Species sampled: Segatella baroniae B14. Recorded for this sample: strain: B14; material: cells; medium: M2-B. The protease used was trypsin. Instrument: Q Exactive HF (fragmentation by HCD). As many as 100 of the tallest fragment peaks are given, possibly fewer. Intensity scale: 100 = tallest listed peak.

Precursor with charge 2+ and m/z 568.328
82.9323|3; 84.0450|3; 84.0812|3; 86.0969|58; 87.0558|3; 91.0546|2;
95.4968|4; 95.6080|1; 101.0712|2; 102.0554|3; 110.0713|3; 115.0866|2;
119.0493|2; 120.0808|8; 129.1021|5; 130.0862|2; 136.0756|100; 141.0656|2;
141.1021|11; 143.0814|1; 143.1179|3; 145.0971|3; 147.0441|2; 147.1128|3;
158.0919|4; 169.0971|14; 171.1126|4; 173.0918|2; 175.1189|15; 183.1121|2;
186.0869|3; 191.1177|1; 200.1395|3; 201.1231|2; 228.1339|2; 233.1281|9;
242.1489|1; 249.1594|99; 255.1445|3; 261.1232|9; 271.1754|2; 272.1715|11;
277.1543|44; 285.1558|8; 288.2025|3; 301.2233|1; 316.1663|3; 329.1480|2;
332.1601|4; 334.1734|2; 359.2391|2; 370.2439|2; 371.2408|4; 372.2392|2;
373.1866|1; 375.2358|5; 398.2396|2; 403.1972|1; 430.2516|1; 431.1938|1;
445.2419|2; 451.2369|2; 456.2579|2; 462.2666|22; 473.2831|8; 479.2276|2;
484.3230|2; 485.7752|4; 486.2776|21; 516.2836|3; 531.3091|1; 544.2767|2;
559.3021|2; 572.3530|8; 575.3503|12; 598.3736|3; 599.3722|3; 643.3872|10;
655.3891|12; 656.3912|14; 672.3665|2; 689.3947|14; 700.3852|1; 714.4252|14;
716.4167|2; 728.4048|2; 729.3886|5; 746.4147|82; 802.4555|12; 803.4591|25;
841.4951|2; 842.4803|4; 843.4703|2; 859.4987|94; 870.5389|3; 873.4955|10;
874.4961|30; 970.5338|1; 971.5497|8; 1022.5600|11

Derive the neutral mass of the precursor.
1134.641 Da, from (m/z − 1.00728) × 2.

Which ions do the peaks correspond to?
86.0969: immonium L/I
87.0558: immonium N
136.0756: immonium Y
143.1179: int LG-CO
158.0919: y(1)-NH3+
171.1126: int LG
175.1189: y(1)+
183.1121: int LS-H2O
200.1395: int NL-CO
201.1231: int LS
228.1339: int NL
249.1594: a(2)+
271.1754: y(2)-NH3+
277.1543: b(2)+
285.1558: int LGN
288.2025: y(2)+
334.1734: int YLG
375.2358: y(3)+
398.2396: int LGNL
430.2516: y(8)++
445.2419: y(4)-NH3+
462.2666: y(4)+
544.2767: b(5)-NH3+
575.3503: y(5)+
672.3665: y(6)-NH3+
689.3947: y(6)+
728.4048: y(7)-H2O+
729.3886: y(7)-NH3+
746.4147: y(7)+
841.4951: y(8)-H2O+
842.4803: y(8)-NH3+
859.4987: y(8)+
1022.5600: y(9)+

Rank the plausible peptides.
#1 LYLGNLSSLR (confidence 99%)

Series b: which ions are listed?
b2.

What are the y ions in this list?
y1, y2, y3, y4, y5, y6, y7, y8 and y9.